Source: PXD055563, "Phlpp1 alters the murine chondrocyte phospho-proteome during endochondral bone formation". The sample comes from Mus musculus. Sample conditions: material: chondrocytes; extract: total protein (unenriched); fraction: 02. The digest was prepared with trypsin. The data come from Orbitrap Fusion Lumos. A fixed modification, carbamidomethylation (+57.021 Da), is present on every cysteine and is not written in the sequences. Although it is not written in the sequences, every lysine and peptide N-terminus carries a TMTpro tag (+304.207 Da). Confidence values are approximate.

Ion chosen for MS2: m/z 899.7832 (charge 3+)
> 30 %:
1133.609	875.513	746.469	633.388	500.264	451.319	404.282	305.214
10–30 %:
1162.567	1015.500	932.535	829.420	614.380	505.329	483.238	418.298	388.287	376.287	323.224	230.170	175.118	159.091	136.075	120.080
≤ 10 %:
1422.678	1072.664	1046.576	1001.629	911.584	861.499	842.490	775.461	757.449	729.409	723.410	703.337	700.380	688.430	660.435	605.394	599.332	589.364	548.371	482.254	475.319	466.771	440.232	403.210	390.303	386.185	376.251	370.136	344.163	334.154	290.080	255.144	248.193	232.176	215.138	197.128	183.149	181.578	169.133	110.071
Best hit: VTQLEGNSCEIFWETVPPMR
Assignment confidence: near certain
Chemical formula: C113[13C]7H186N28[15N]2O36S2; Theoretical neutral mass: 2696.3263 Da; Intensity explained: 65%; Cleavages seen: 17 of 19; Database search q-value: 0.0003; Protein: Fibronectin type III domain-containing protein 3B (Fndc3b, Q6NWW9); Position in protein: 1065-1084; Taxon: Mus musculus; Residues whose order the peaks leave open: C9-E10, P18-M19
Explained peaks: 120.08 (immonium F); 159.09 (immonium W); 169.13 (int. VP-CO); 175.12 (y1); 197.13 (int. VP); 290.08 (int. CE); 305.21 (cleaved tag); 334.15 (int. FW); 376.29 (a1); 386.19 (y3-NH3); 403.21 (y3); 404.28 (b1); 482.25 (y4-H2O); 483.24 (y4-NH3); 500.26 (y4); 505.33 (b2); 599.33 (y5); 605.39 (a3); 633.39 (b3); 700.38 (y6); 746.47 (b4); 829.42 (y7); 875.51 (b5); 932.54 (b6); 1015.50 (y8); 1046.58 (b7); 1133.61 (b8); 1162.57 (y9); 1422.68 (b10)